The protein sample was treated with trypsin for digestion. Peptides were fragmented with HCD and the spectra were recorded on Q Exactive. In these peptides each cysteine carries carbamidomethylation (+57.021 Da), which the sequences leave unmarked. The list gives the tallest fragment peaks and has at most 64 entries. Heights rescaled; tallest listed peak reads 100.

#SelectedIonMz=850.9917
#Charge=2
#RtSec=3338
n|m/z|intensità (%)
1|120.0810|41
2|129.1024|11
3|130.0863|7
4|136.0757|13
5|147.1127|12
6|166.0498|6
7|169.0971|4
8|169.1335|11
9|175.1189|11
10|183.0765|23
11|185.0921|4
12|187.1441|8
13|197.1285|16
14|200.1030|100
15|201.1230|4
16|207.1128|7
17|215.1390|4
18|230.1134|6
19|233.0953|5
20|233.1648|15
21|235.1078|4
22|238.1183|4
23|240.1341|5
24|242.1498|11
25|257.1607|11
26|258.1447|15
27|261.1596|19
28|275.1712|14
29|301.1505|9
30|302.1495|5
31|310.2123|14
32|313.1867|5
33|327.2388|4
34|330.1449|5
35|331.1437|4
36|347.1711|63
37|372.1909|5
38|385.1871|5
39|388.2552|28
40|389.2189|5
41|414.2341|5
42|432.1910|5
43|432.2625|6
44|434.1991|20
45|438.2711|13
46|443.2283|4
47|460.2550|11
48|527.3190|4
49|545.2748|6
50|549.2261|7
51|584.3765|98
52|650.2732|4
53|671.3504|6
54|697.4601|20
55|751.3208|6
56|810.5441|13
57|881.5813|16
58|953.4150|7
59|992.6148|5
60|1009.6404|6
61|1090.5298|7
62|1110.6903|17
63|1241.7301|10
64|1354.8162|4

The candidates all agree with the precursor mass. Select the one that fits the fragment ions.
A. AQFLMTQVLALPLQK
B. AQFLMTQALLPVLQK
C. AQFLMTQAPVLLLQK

Answer B: AQFLMTQALLPVLQK.

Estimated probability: 99%
Matched peaks: Imm-F (120.0810), y1-18 (129.1024), y1-17 (130.0863), y1 (147.1127), int(PV-28) (169.1335), b2-17 (183.0765), int(PV) (197.1285), b2 (200.1030), int(TQ) (230.1134), int(MT) (233.0953), int(FL-28) (233.1648), int(LQ) (242.1498), y2-18 (257.1607), y2-17 (258.1447), int(FL) (261.1596), y2 (275.1712), int(TQA) (301.1505), int(LPV) (310.2123), int(QAL) (313.1867), b3-17 (330.1449), b3 (347.1711), y3 (388.2552), int(QFL) (389.2189), int(TQAL) (414.2341), int(MTQA) (432.1910), a4 (432.2625), int(PVLQ) (438.2711), b4-17 (443.2283), b4 (460.2550), y5 (584.3765), y6 (697.4601), y7 (810.5441), y8 (881.5813), y9-17 (992.6148), y9 (1009.6404), y10 (1110.6903), y11 (1241.7301), y12 (1354.8162)